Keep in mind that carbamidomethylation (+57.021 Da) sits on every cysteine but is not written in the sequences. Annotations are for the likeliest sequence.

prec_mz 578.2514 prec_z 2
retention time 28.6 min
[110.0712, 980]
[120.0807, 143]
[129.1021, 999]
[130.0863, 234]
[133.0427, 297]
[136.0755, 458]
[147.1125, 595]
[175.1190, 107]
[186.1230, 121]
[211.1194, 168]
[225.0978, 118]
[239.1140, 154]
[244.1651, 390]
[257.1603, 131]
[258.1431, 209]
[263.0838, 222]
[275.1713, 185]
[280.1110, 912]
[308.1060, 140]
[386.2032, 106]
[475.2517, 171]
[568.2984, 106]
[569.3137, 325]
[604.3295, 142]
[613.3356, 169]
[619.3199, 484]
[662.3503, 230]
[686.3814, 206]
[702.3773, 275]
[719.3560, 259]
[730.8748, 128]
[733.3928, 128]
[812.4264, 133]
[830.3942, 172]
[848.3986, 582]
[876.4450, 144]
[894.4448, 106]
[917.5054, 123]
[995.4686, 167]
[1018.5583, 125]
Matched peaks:
| m/z | ion |
|---|---|
| 147.1125 | y1 |
| 275.1713 | y2 |
| 604.3295 | y5 |
| 719.3560 | y6 |
| 848.3986 | y7 |
| 995.4686 | y8 |
| 308.1060 | b2 |
| 129.1021 | y1-H2O |
| 130.0863 | y1-NH3 |
| 257.1603 | y2-H2O |
| 258.1431 | y2-NH3 |
| 386.2032 | y3-H2O |
| 830.3942 | y7-H2O |
| 133.0427 | a1 |
| 280.1110 | a2 |
| 120.0807 | immonium F |
Matches: {"CFEDSLEQK": "secure, 99%"}
Mods: only the fixed ones
Mass error: -2.7 ppm
Intensity explained: 49%
Bond coverage: 6 of 8
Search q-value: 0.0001
From protein: Reticulon-4 (Rtn4, Q99P72)
Organism: Mus musculus
Precursor neutral mass: 1154.488 Da
Stretches of unproven order: S5-E7

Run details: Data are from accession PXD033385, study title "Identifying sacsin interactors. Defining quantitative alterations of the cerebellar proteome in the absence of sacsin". Species listed for the study: Homo sapiens and Mus musculus. Sample conditions: strain: C57BL/6; material: cerebellum; genotype: wild type; extract: whole tissue lysate (8 M urea); method: Orbitrap Exploris 480. Proteins were subjected to digestion with trypsin. Fragmentation was done with HCD.